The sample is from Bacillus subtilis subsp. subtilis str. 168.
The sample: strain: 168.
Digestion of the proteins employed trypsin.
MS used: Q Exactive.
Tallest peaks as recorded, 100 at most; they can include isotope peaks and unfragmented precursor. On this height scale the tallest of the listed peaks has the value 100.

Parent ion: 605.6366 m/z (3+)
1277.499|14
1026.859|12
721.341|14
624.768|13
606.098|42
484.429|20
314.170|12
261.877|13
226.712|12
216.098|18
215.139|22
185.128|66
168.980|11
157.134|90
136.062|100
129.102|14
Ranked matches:
* AIELGGTITGEHGVGEM[Oxidation]K: tentative
Precursor neutral mass: 1813.888 Da
Assigned peaks:
* 185.128 = b2
* 314.170 = b3
* 129.102 = y1-H2O
* 157.134 = a2
* 216.098 = int. GGT